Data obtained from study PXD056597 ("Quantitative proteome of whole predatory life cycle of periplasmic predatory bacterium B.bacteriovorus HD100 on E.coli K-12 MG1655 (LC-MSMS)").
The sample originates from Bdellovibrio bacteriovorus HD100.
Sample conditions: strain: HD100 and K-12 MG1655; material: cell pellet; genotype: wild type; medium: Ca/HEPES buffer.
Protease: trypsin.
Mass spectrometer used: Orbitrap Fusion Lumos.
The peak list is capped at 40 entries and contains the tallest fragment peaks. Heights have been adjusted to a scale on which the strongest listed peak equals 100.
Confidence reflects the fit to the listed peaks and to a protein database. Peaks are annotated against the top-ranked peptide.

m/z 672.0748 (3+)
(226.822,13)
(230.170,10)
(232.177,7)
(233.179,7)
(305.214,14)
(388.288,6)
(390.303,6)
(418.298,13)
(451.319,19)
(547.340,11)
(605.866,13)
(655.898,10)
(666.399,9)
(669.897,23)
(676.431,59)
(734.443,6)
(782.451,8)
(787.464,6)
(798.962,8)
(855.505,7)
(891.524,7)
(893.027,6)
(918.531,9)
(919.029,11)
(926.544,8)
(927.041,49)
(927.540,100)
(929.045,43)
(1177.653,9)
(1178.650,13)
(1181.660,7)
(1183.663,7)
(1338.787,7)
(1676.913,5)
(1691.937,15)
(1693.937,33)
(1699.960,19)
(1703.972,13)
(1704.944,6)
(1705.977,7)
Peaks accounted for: y1 +K(tmtpro) (451.319), y3 +PQ (676.431), y8^2+ (734.443), y9^2+ +E (798.962), b1 +(tmtpro)-L (418.298), b2 +E (547.340), b6^2+ (605.866), b7 +Q (1338.787), b7^2+ (669.897), b9^2+ +PQ (782.451), y4-NH3 (787.464), a1 (390.303), precursor-NH3^3+ (666.399), intact tag (305.214)
Candidate: (tmtpro)-LESGSK(tmtpro)QPQK(tmtpro)
Certainty: 0.99
Competing matches: none close
Chemical formula: C70[13C]21H155N17[15N]6O26
Monoisotopic mass: 2013.2040 Da
Precursor error: -0.7 ppm
Intensity explained: 32%
Bond coverage: 5 of 9
Protein match: Large ribosomal subunit protein uL11 (rplK, P62432)
Residues: 85-94
Measured neutral mass: 2013.203 Da
Order not shown by the fragments: S3-K6, P8-Q9